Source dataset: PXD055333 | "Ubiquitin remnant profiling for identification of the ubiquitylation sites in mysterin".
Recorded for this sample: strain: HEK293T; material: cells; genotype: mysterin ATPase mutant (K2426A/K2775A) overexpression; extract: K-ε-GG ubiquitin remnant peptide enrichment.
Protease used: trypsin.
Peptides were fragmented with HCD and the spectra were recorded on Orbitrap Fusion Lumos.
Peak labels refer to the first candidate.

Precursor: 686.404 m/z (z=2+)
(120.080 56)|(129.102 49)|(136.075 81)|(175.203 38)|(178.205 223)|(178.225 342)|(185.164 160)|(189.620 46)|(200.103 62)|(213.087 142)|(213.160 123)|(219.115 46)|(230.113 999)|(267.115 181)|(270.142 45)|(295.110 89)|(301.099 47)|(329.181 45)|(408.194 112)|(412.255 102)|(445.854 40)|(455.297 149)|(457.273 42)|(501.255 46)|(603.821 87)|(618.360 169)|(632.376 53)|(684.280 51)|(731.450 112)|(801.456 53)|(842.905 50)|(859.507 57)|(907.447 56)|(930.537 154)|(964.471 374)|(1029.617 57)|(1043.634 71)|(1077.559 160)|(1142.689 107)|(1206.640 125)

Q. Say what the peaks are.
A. 230.113 [y2], 329.181 [y3], 213.160 [b2], 412.255 [b4], 930.537 [b7], 1142.689 [b9], 213.087 [y2-NH3], 185.164 [a2], 455.297 [int. K(gg)IV], 618.360 [int. YK(gg)IV], 632.376 [int. LYK(gg)I], 136.075 [immonium Y]

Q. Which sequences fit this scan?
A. LVAQLYK(gg)IVPN 99%

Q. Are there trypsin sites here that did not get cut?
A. No.

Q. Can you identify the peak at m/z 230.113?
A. The peak at m/z 230.113 is the ion y2, which here means the last 2 residues (PN), charge 1+.

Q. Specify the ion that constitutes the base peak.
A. m/z 230.113, ion y2, the last 2 residues (PN), charge 1+.